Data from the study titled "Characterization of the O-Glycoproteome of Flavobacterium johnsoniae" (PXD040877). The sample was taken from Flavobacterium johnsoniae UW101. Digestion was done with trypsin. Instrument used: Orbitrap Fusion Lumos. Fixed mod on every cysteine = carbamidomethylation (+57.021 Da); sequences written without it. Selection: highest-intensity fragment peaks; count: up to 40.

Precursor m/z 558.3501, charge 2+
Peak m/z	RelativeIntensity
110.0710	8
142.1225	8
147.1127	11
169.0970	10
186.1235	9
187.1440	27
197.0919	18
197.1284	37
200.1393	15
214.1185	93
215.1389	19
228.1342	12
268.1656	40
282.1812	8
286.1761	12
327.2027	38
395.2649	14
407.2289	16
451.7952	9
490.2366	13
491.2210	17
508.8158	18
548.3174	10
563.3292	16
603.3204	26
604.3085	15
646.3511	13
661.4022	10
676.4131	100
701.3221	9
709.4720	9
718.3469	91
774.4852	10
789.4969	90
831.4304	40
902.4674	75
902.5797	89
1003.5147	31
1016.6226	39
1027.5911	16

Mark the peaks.
y1+ = 147.1127; y3+ = 407.2289; y4+ = 563.3292; y5+ = 676.4131; y6+ = 789.4969; y7+ = 902.5797; y7++ = 451.7952; y8+ = 1016.6226; y8++ = 508.8158; b2+ = 214.1185; b3+ = 327.2027; b6+ = 709.4720; b2-NH3+ = 197.0919; a2+ = 186.1235; internal-NL-CO = 200.1393; internal-NL = 228.1342

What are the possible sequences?
VNLILRPYK (99%)

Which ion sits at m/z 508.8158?
Ion y8++ is the peak at m/z 508.8158: the last 8 residues (NLILRPYK), charge 2+.

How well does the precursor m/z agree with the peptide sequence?
The m/z calculates to 558.3504, so the error is -0.6 ppm.

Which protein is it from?
Uncharacterized protein (Fjoh_2068, A5FI74), residues 64 to 72.

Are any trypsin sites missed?
No missed cleavages.